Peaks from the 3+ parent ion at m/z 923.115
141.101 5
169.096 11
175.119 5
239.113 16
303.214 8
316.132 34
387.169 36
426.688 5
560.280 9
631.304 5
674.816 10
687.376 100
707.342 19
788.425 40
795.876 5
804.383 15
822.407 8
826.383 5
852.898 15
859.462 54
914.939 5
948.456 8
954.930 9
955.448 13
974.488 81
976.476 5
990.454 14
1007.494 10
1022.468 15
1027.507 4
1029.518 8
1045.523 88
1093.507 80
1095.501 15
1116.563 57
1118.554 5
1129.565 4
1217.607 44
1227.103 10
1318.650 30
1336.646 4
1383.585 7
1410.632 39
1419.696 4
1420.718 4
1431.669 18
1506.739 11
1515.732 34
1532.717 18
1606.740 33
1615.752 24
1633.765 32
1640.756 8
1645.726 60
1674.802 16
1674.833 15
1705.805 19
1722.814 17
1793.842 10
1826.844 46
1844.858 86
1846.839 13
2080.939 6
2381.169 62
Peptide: PAM[+15.9949]APGSSHLGAPASTTTAADATPSGSLAR 99%
Modifications: oxidation on M3; Chemical formula: C114H187N35O43S; Theoretical neutral mass: 2766.3243 Da; Organism: Homo sapiens; Order taken from the database: P1-A2, P5-H9, L10-G11, P13-A14, P24-A29
Peaks accounted for: a2 at 141.101 | b2 at 169.096 | y1 at 175.119 | b3 at 316.132 | b4 at 387.169 | b9(2+) at 426.688 | b14(2+) at 631.304 | b15(2+) at 674.816 | y7 at 687.376 | y8 at 788.425 | b18(2+) at 826.383 | b19-H2O(2+) at 852.898 | y9 at 859.462 | b21(2+) at 954.930 | y10 at 974.488 | b22(2+) at 990.454 | b11 at 1022.468 | y11-H2O at 1027.507 | y11 at 1045.523 | b12 at 1093.507 | y12 at 1116.563 | y13 at 1217.607 | y14 at 1318.650 | y15 at 1419.696 | b16-H2O at 1431.669 | y16 at 1506.739 | b17-H2O at 1532.717 | b18-H2O at 1633.765 | y18 at 1674.833 | b19 at 1722.814 | b20 at 1793.842 | b23 at 2080.939 | y26 at 2381.169

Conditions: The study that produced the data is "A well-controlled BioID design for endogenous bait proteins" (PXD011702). The sample derives from Homo sapiens. Experimental condition: strain: HCT116; material: cells; treatment: doxorubicin and biotin; dose: doxorubicin 1 µM; biotin 50 µM; time: 24 h; medium: McCoy's 5A with dialyzed FBS; extract: streptavidin enrichment of biotinylated proteins. Cleaved with trypsin. Acquired on Q Exactive. Peaks come from MaxQuant's processed lists, in which most multiply charged fragments are given as 1+.